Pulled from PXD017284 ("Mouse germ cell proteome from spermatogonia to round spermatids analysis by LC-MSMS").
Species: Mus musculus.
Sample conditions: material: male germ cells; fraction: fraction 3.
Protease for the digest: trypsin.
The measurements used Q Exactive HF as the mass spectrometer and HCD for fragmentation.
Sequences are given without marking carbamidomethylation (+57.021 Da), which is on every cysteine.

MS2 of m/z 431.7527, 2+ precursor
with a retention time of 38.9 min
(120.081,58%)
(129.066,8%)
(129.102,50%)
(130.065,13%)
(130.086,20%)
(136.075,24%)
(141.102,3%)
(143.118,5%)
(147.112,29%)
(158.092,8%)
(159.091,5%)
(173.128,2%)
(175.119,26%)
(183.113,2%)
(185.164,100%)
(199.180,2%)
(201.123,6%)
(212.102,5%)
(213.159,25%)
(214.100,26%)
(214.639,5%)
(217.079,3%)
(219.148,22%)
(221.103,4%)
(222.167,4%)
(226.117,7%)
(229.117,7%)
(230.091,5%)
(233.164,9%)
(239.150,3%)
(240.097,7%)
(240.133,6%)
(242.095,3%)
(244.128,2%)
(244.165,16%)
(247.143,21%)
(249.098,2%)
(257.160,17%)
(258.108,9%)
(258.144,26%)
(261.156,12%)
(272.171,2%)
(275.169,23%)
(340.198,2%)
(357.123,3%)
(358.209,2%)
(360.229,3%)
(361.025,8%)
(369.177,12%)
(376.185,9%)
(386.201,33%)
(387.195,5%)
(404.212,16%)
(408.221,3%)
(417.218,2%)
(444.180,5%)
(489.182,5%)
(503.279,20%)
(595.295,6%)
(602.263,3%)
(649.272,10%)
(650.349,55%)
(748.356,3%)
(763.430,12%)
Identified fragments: y1 +K (147.112), y2 +Q (275.169), y3 +E (404.212), y4 +V (503.279), y5 +F (650.349), y6 +L (763.430), b2 +VL (213.159), b3 +F (360.229), y1-H2O (129.102), y1-NH3 (130.086), y2-H2O (257.160), y2-NH3 (258.144), y3-H2O (386.201), a2 (185.164), int VE-CO (201.123), int FV-CO (219.148), int VE (229.117), int LF-CO (233.164), int EQ-H2O (240.097), int FV (247.143), int EQ (258.108), int LF (261.156), int FVE (376.185), imm. F (120.081)
ID: VLFVEQK
Chance of being right: 99%
Alternatives: -
Modified residues: none
Chemical formula: C41H67N9O11
Calculated mass: 861.4960 Da
Error: -6.0 ppm
Explained intensity: 70%
Cleavages seen: 6 of 6
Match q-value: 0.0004
Observed mass: 861.491 Da
Residues the ladder does not order: none